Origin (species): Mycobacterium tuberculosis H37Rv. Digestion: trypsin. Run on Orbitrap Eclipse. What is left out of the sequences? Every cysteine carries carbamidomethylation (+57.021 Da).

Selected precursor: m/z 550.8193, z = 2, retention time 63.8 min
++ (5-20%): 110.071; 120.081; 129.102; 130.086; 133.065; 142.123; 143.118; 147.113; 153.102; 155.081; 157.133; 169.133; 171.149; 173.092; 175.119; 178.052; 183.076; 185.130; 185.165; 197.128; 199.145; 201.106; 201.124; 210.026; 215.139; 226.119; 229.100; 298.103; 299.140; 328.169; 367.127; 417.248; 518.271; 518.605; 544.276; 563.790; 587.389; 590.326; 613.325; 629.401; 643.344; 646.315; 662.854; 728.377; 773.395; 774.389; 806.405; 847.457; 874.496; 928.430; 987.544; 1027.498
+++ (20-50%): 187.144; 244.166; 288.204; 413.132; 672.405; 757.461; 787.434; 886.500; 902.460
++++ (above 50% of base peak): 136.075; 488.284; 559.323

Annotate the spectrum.
147.11 [y1 +K], 629.40 [y6], 757.46 [y8 +GA], 886.50 [y9 +E], 987.54 [y10 +T], 215.14 [b2 +LT], 129.10 [y1-H2O], 130.09 [y1-NH3], 197.13 [b2-H2O], 187.14 [a2]

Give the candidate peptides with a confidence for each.
LTEGAANALLK (confidence 99%)
Likely interfering peptide: EADDLAAELR, charge 2, m/z 551.77; its peaks: 175.12 [y1], 288.20 [y2], 417.25 [y3], 488.28 [y4], 559.32 [y5], 672.41 [y6], 787.43 [y7], 902.46 [y8], 928.43 [b9]